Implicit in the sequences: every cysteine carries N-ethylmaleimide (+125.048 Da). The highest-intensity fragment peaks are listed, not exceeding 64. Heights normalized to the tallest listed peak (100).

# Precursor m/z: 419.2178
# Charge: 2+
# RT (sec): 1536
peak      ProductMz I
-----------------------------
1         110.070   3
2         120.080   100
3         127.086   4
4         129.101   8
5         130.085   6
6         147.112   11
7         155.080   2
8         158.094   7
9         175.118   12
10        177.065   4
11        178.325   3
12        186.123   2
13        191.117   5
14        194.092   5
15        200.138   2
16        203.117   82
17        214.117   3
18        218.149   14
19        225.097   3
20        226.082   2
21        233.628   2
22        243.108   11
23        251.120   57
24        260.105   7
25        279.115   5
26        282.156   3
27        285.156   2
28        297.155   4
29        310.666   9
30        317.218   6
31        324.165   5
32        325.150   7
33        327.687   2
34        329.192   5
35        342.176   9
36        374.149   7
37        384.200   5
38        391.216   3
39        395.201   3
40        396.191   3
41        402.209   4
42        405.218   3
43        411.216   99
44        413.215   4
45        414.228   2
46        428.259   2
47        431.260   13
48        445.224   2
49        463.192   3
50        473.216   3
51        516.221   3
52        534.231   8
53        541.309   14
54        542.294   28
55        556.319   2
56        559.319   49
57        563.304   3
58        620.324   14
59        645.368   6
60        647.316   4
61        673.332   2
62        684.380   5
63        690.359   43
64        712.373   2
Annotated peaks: y1+ +K 147.11, y2+ +A 218.15, y3+ +V 317.22, y4+ +N 431.26, y5+ +Q 559.32, y6+ +M 690.36, b2+ +FM 279.12, y1-H2O+ 129.10, y1-NH3+ 130.09, y2-H2O+ 200.14, y5-NH3+ 542.29, y6-NH3+ 673.33, a2+ 251.12, int. NV-CO 186.12, int. NV 214.12, int. QN 243.11, int. MQ 260.11, int. NVA 285.16, int. QNV 342.18, int. MQN 374.15, int. QNVA 413.22, int. MQNV 473.22, Imm-F 120.08
Assignment: FMQNVAK (confidence 99%)
Mods: none | Formula: C37H60N10O10S | Explained intensity: 52% | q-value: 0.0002

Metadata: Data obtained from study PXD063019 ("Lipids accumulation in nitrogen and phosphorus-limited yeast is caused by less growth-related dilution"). The study's record names Yarrowia lipolytica and Rhodotorula toruloides. Conditions of this sample: strain: IFO0880; material: cells; method: label-free data-dependent acquisition, Orbitrap Fusion Lumos. Proteins were cut into peptides with trypsin. Peptide fragmentation: HCD.